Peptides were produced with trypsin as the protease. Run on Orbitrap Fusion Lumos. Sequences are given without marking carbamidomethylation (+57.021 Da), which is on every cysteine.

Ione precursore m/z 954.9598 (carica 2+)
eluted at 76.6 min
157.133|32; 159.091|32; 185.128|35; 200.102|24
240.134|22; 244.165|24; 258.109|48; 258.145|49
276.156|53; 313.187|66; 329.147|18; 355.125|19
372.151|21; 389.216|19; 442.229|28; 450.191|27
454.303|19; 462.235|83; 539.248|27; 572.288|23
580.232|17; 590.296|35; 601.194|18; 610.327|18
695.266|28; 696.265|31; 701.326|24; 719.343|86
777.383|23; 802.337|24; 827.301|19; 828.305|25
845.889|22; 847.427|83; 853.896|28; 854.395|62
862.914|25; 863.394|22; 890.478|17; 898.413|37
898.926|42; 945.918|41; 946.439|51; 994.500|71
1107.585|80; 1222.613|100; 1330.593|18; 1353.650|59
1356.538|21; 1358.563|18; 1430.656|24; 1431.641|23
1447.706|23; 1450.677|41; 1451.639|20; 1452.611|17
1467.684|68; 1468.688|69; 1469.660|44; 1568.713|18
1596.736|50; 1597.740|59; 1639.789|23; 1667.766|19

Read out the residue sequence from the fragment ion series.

The precursor at m/z 954.9598, charge 2+, has a neutral mass of 1907.905 Da.

y series, read from the C-terminus, starting from water plus a proton (19.018):
y2 276.156: +257.138 = a gap, perhaps E + K, or R + T
y3 462.235: +186.079 = W
y4 590.296: +128.061 = Q
y5 719.343: +129.047 = E
y6 847.427: +128.084 = K
y7 994.500: +147.073 = F
y8 1107.585: +113.085 = L/I
y9 1222.613: +115.028 = D
y10 1353.650: +131.037 = M
y11 1467.684: +114.034 = N
y12 1596.736: +129.052 = E
What remains between the final y ion and the whole peptide (MH+)? 312.18 = a gap, left open

For the b series, read from the N-terminus and start from a proton (1.007):
b2 185.128: +184.121 = a gap, perhaps A + L/I
b3 313.187: +128.059 = Q
b4 442.229: +129.042 = E
b(n) 802.337: +360.108 = a gap, left open

These singly charged ions give only part of the sequence: <184.121>QENMDLFKEQW<257.138>. Leu and Ile weigh the same, so both are written L.

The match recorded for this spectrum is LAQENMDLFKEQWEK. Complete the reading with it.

LA weighs 184.121, for the gap of 184.121.
EK weighs 257.138, for the gap of 257.138.
Peptide mass: 1907.909 Da (calculated).

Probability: 0.99
Peak labels: y2 (276.156), y3 (462.235), y4 (590.296), y5 (719.343), y6 (847.427), y7 (994.500), y8 (1107.585), y9 (1222.613), y10 (1353.650), y11 (1467.684), y12 (1596.736), y13++ (862.914), y14++ (898.413), b2 (185.128), b3 (313.187), b4 (442.229), b7 (802.337), b12 (1447.706), y2-H2O (258.145), y4-H2O (572.288), y5-H2O (701.326), y11-NH3 (1450.677), y13-H2O++ (853.896), y13-NH3++ (854.395), b5-NH3 (539.248), b12-NH3 (1430.656), a2 (157.133), p-NH3++ (946.439), internal AQ (200.102), internal QE (258.109), internal AQE (329.147), internal QEN (372.151), immonium W (159.091), y11 M+1 (1468.688), y12 M+1 (1597.740)